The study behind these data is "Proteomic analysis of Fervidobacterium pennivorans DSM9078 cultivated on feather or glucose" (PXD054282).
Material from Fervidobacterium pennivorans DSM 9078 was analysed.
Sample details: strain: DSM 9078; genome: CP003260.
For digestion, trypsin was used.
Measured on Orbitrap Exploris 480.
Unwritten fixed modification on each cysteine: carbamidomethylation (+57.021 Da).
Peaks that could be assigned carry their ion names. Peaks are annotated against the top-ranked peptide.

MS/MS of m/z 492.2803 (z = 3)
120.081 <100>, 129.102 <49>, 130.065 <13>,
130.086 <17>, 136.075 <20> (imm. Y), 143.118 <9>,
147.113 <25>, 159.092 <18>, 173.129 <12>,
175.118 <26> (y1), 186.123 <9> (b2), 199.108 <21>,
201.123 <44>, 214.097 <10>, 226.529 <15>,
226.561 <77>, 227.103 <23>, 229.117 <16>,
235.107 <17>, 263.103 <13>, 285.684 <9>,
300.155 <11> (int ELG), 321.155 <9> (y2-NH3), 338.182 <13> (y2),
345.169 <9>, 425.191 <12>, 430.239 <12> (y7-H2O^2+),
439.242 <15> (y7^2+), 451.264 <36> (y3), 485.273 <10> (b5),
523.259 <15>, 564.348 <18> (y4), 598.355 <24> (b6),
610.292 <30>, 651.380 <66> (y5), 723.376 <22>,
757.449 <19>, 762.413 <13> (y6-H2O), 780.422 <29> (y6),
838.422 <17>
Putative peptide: GKELGLPESILYR
Confidence in the match: 50%
Other possibilities: GKELGLPESIIYR (prob. 50%)